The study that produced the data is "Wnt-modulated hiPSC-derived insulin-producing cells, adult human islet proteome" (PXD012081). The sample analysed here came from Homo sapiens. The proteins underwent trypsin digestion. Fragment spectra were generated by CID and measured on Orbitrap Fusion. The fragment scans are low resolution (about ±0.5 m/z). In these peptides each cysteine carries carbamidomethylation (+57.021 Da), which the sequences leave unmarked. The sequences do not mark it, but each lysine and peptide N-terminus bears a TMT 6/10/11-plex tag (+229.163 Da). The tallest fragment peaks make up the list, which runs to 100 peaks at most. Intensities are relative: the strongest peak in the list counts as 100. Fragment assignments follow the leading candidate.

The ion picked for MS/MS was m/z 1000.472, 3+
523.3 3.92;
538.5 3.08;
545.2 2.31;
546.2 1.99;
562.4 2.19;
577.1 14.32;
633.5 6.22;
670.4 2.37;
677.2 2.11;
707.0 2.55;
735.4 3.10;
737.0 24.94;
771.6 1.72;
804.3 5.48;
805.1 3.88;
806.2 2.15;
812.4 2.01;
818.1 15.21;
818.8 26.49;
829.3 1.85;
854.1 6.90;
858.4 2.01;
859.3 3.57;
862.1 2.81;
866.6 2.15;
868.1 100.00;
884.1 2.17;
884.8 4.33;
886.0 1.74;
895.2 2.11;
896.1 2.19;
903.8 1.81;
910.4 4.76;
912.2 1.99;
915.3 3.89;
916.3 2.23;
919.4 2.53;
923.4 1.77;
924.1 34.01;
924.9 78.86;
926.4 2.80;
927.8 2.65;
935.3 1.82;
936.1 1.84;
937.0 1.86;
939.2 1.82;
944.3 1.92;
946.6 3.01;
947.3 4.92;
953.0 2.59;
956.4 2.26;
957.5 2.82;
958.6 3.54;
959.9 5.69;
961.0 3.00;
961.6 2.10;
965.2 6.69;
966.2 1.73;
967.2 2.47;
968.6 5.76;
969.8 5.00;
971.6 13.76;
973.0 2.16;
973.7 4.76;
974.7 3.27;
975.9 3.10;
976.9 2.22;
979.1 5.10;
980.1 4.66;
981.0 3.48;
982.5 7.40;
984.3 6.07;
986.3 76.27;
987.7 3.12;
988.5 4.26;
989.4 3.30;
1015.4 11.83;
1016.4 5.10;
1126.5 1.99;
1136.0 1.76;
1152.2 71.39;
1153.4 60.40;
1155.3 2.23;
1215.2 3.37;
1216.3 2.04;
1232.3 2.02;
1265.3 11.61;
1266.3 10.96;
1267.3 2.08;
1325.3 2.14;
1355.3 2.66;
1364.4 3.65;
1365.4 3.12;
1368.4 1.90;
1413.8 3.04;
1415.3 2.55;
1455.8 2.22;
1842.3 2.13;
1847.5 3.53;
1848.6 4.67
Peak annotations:
895.2: y(8)
1152.2: y(10)
577.1: y(10) 2+
1265.3: y(11)
1364.4: y(12)
737.0: b(11) 2+
818.8: b(12) 2+
868.1: b(13) 2+
924.9: b(14) 2+
973.0: b(15) 2+
1266.3: y(11) iso1
1365.4: y(12) iso1
Peptide candidates:
1. GVHPDQETYTDYVIPCFDSVNSAR (confidence 90%)
Modified residues: only the fixed ones
Explained intensity: 43%
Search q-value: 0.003
Species: Homo sapiens
Measured neutral mass: 2998.394 Da